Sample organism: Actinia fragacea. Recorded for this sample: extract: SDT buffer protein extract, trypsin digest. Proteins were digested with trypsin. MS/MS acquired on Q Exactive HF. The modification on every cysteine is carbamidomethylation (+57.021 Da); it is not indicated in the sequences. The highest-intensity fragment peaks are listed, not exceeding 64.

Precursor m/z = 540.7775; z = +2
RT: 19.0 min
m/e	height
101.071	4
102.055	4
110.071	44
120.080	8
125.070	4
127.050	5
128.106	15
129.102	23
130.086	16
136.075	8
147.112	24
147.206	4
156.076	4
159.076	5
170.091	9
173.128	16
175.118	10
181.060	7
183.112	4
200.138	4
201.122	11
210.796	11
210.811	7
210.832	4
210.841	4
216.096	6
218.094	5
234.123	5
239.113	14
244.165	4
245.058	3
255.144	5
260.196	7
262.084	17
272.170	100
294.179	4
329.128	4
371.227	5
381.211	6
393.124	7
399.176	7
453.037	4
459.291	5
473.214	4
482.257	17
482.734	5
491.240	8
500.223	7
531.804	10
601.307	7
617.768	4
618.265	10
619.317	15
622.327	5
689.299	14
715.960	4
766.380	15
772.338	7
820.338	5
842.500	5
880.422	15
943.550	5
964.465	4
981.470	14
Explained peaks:
110.07	imm(H)
120.08	imm(F)
129.10	y(1)-H2O
130.09	y(1)-NH3
147.11	y(1)
173.13	a(2)
183.11	b(2)-H2O
201.12	b(2)
294.18	y(2)
381.21	y(3)
399.18	int NFH
473.21	int FHTS
482.26	y(4)
482.73	y(8)-NH3^2
491.24	y(8)^2
500.22	int TNFH
601.31	y(5)-H2O
619.32	y(5)
766.38	y(6)
880.42	y(7)
981.47	y(8)
Assignment: VTNFHTSFK
Confidence in the match: 99%
PTMs: none
Elemental formula: C50H73N13O14
Precursor error: +0.4 ppm
Bonds covered: 8 of 8
Precursor neutral mass: 1079.540 Da
Likely also present: NM[Oxidation]MAACDPR, 2+, precursor 541.22. Ions: y(1) 175.12, b(2) 262.08, y(2) 272.17, b(3) 393.12, y(5) 618.27, y(6) 689.30, y(7) 820.34